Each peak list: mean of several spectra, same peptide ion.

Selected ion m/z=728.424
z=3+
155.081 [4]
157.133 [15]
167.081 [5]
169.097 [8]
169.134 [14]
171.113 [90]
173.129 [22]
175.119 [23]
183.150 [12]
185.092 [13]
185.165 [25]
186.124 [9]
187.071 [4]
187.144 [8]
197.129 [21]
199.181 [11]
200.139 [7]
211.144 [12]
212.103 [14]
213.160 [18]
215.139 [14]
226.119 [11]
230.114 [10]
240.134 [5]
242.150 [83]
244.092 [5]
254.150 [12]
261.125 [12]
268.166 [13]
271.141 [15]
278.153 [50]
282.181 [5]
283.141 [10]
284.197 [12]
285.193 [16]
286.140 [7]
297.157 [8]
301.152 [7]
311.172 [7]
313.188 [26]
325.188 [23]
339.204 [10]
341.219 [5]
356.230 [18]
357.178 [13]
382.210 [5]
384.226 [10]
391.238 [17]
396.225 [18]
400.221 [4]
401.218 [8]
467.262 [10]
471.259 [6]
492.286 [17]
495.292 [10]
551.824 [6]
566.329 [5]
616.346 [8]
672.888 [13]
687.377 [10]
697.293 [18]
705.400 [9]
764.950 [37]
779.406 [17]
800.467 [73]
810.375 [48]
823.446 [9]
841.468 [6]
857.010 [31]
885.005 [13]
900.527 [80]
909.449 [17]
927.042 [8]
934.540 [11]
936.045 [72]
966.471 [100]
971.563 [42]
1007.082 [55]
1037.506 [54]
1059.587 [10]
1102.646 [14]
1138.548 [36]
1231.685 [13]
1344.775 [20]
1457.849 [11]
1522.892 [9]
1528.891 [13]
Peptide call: GIAAASLAAILEARGLNVTIMK
Estimated confidence: very strong, 99%
Mods: none | Chemical formula: C96H171N27O28S | Cleavages seen: 15 of 21 | From protein: CTP synthase (pyrG, P0A7E5) | Location: 19-40
Ions assigned: {"b2": 171.113, "b3": 242.150, "y17 2+": 900.527, "y15 2+": 800.467, "y18 2+": 936.045, "y20 2+": 1007.082, "y2": 278.153, "y19 2+": 971.563, "y14 2+": 764.950, "y16 2+": 857.010, "b4": 313.188, "int. TI-H2O": 197.129, "y12": 1344.775, "a5": 356.230, "y4": 492.286, "y3": 391.238, "a4": 285.193, "y10": 1102.646, "int. AAS-H2O": 212.103, "int. TI": 215.139, "y11": 1231.685, "y12 2+": 672.888, "y14": 1528.891, "y2-NH3": 261.125, "y13": 1457.849, "b5": 384.226, "int. AAS": 230.114, "y6": 705.400, "y11 2+": 616.346, "y18-H2O 2+": 927.042, "int. TI-CO": 187.144, "int. AAAS": 301.152, "b6": 471.259, "y10 2+": 551.824, "b7-H2O": 566.329}

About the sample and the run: Material from Escherichia coli was analysed. Fragmentation mode: HCD.